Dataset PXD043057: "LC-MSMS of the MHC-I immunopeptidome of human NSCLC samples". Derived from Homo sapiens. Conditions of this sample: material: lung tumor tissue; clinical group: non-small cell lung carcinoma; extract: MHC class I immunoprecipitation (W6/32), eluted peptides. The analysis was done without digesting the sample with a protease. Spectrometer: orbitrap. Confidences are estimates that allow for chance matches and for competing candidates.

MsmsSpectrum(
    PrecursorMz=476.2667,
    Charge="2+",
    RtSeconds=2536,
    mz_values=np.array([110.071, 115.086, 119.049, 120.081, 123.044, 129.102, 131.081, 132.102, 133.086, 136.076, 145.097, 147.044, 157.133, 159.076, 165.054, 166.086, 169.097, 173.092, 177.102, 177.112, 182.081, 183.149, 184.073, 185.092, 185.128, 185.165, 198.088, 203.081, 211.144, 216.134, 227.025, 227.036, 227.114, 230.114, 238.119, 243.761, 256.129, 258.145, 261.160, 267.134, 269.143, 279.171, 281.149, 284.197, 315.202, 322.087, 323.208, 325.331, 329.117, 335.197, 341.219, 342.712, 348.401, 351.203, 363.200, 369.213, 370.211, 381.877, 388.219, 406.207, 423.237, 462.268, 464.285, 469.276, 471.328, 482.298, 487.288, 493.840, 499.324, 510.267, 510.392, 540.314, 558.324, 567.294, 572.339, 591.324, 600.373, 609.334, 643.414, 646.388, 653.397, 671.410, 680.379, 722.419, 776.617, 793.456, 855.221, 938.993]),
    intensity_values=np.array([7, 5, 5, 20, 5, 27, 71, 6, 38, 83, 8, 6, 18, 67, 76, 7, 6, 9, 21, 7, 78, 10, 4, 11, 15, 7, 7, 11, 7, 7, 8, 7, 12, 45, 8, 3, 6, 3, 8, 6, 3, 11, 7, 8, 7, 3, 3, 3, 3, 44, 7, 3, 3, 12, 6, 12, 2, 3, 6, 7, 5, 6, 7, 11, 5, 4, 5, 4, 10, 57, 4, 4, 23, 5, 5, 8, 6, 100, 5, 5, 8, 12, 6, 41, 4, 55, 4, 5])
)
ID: SAALVSRTF
Reliability: near certain
Backbone bonds with an ion: 7 of 8
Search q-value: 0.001
Protein match: ATP-binding cassette sub-family D member 1 (ABCD1, P33897)
Protein positions: 98-106
Residues whose order the peaks leave open: S1-A2
Interpreted peaks: 609.334 -> y5, 131.081 -> a2, 159.076 -> b2, 510.267 -> y4, 793.456 -> y7, 230.114 -> b3, 722.419 -> y6, 120.081 -> F immonium, 284.197 -> internal ALV, 591.324 -> y5-H2O, 406.207 -> y3-NH3, 166.086 -> y1, 267.134 -> y2, 423.237 -> y3